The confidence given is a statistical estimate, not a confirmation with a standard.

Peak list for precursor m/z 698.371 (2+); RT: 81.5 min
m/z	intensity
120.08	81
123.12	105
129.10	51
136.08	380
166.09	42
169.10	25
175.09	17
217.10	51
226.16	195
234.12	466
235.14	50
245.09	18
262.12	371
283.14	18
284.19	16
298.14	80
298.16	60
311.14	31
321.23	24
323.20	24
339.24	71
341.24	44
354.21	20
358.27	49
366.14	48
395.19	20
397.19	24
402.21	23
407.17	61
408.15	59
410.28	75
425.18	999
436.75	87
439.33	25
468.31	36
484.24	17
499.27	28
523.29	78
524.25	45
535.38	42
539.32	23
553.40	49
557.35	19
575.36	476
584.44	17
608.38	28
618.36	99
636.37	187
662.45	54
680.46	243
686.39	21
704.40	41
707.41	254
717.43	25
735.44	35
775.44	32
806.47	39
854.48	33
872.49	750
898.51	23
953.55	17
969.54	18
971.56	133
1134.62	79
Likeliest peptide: NFYVPAEPKLAF, 99%
Modifications: none; Explained intensity: 75%; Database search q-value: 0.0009; Protein match: Large ribosomal subunit protein uL30 (RPL7, P18124); Location: 80-91
Identified fragments: 425.18 [b3] | 872.49 [y8] | 575.36 [y5] | 234.12 [a2] | 136.08 [imm Y] | 262.12 [b2] | 226.16 [internal PK] | 636.37 [internal PAEPKL] | 971.56 [y9] | 436.75 [y8 2+] | 120.08 [imm F] | 298.14 [internal PAE] | 1134.62 [y10] | 523.29 [internal PAEPK] | 410.28 [internal PKLA] | 339.24 [internal PKL] | 407.17 [b3-H2O] | 408.15 [b3-NH3] | 524.25 [b4] | 166.09 [y1] | 704.40 [y6] | 854.48 [y8-H2O] | 775.44 [y7] | 311.14 [internal FY] | 169.10 [internal PA] | 397.19 [a3] | 686.39 [y6-H2O] | 395.19 [internal PAEP] | 283.14 [internal FY-CO] | 245.09 [b2-NH3] | 953.55 [y9-H2O]

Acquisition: The sample is from Homo sapiens. The sample: extract: HLA-I bound peptides (immunoprecipitation). Undigested sample; no protease applied. Acquisition details: instrument Orbitrap Fusion Lumos, fragmentation HCD.